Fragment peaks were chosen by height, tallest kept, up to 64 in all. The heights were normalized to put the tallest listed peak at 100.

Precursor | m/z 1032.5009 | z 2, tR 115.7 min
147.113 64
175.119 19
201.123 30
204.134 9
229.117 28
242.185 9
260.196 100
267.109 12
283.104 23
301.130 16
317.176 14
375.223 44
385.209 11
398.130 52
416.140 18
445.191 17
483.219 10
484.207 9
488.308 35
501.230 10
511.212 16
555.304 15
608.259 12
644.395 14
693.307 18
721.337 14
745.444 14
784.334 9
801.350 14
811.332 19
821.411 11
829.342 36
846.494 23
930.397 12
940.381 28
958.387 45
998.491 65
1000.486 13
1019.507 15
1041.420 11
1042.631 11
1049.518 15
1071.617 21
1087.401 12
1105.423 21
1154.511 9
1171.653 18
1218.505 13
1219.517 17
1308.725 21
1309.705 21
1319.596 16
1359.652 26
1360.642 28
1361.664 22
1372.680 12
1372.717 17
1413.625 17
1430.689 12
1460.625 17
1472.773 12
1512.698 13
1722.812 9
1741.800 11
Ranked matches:
- EGNDLYHEM[+15.9949]ITTGVIDLK, 99%
PTMs: oxidation on M9
Molecular formula: C89H142N22O32S
Error: -0.4 ppm
Intensity explained: 60%
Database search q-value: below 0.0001
From protein: ATP synthase subunit beta (A0A3Q0KEM2)
Protein positions: 231-248
Taxon: Schistosoma mansoni
Measured neutral mass: 2062.987 Da
Peak identities:
y2: 260.196
y1: 147.113
b4-H2O: 398.130
b8: 958.387
y3: 375.223
b7: 829.342
y4: 488.308
int DL-CO: 201.123
int DL: 229.117
b8-H2O: 940.381
b3-H2O: 283.104
y8: 846.494
b9: 1105.423
b7-H2O: 811.332
y11-CH4SO: 1171.653
b4: 416.140
b13-CH4SO: 1413.625
b10 isotope: 1219.517
y12: 1372.717
int YH: 301.130
b5-H2O: 511.212
y6: 644.395
y7: 745.444
a7: 801.350
b10: 1218.505
b14-CH4SO: 1512.698
a8: 930.397
int HE: 267.109
b9-CH4SO: 1041.420
int GVID: 385.209
b10-CH4SO: 1154.511
y2-H2O: 242.185

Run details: Sample species: Schistosoma mansoni. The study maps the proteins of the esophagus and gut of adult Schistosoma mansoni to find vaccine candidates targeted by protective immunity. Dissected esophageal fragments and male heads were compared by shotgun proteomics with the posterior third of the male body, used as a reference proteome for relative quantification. The sample: material: male head; time: adult, 45 days after mouse infection; sex: male. Proteolytic enzyme: trypsin.